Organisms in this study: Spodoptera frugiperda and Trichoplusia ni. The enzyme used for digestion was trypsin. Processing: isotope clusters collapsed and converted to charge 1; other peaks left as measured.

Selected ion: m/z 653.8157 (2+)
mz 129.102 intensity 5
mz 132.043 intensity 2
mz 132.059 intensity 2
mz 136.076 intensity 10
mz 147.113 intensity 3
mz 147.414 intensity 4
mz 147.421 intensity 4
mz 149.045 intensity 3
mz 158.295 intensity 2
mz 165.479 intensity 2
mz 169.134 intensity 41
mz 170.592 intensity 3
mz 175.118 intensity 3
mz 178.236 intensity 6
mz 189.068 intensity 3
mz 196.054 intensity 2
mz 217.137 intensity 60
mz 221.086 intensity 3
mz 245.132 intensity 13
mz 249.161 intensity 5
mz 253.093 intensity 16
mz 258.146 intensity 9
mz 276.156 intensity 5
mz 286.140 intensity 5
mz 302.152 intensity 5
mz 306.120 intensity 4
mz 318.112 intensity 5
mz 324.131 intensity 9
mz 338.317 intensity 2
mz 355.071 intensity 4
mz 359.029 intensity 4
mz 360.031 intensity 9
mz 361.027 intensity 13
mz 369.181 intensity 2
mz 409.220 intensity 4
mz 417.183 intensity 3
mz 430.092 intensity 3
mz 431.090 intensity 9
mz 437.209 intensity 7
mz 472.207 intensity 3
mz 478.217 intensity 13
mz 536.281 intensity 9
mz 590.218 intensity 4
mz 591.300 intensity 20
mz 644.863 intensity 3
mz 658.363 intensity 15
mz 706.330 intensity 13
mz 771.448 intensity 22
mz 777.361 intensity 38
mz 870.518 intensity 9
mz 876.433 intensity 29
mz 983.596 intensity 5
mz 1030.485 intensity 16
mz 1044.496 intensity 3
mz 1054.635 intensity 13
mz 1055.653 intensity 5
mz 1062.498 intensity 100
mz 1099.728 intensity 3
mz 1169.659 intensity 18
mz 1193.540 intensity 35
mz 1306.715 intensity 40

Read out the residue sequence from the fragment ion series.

Precursor record: m/z 653.8157 | charge 2+ | neutral mass 1305.617 Da.

y series, reading in from the C-terminus, initial value water plus a proton (19.018):
y1 147.113: +128.095 = K
y2 276.156: +129.043 = E
y4 478.217: +202.061 = a mass that would fit A + M, or D + S
y5 591.300: +113.083 = L/I
y6 706.330: +115.030 = D
y7 777.361: +71.031 = A
y8 876.433: +99.072 = V
y ion 1062.498: +186.065 = a mass that would fit W, or A + D, or E + G
y ion 1193.540: +131.042 = M
The whole peptide (MH+) lies 113.08 above the last y ion, matching L/I

b series, N-terminal residue first, counted from a proton (1.007):
b2 245.132: +244.125 = a mass that would fit F + P, or L/I + M
b3 302.152: +57.020 = G

Between the cleavages of b 302.152 and y 876.433, by the precursor mass: 129.05 = E

What the steps support is LMGEVADL<202.061>EK; they leave the rest open. Each L may be isoleucine.

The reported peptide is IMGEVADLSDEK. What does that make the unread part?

202.061 = SD (calculated 202.059)
Its calculated mass is 1305.612 Da, and the precursor gives 1305.617.

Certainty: 99%
Interpreted peaks: {"1062.498": "y10", "217.137": "a2", "777.361": "y7", "1193.540": "y11", "876.433": "y8", "591.300": "y5", "706.330": "y6", "245.132": "b2", "478.217": "y4", "258.146": "y2-H2O", "286.140": "int GEV", "302.152": "b3", "276.156": "y2", "318.112": "int MGE", "129.102": "y1-H2O", "1044.496": "y10-H2O", "147.113": "y1", "189.068": "int MG", "417.183": "int MGEV"}